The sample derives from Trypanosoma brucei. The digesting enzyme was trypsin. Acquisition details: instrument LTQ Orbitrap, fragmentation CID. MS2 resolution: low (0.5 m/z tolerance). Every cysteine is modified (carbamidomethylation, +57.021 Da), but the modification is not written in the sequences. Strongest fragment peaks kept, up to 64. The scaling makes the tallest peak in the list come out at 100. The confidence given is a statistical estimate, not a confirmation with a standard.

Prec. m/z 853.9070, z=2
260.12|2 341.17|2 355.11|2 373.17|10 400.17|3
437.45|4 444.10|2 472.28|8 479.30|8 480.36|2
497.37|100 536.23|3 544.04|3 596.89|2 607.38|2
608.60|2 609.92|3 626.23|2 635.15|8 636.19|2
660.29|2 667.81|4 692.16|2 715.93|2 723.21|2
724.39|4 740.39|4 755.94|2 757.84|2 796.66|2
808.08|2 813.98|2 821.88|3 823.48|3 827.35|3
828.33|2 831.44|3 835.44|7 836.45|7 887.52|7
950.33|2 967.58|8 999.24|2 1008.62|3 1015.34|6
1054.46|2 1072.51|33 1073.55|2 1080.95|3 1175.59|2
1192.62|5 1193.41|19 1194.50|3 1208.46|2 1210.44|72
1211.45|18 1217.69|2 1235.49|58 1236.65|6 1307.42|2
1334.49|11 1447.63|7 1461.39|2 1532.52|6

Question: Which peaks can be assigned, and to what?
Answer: [(260.12, "b2"), (355.11, "b3-18"), (373.17, "b3"), (400.17, "y4"), (472.28, "b4"), (479.30, "y5-18"), (480.36, "y5-18 13C"), (497.37, "y5"), (626.23, "y6"), (635.15, "b5"), (636.19, "b5 13C"), (667.81, "y12(2+)"), (692.16, "b6"), (724.39, "y13(2+)"), (740.39, "y7"), (887.52, "y8"), (967.58, "b8"), (1015.34, "y9"), (1054.46, "y10-18"), (1072.51, "y10"), (1073.55, "y10 13C"), (1192.62, "b10-18"), (1193.41, "b10-17"), (1194.50, "b10-17 13C"), (1210.44, "b10"), (1211.45, "b10 13C"), (1235.49, "y11"), (1236.65, "y11 13C"), (1307.42, "b11"), (1334.49, "y12"), (1447.63, "y13"), (1532.52, "b14")]

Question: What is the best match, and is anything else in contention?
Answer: CVLVYGQM(+15.99)NEPPGAR (near certain)

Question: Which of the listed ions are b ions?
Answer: b2, b3, b4, b5, b6, b8, b10, b11 and b14.

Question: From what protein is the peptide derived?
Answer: ATP synthase subunit beta, mitochondrial (Tb427.03.1380, Q9GPE9), residues 241 to 255.

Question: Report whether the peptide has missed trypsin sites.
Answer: None were missed.

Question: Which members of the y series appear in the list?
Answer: y4, y5, y6, y7, y8, y9, y10, y11, y12 and y13.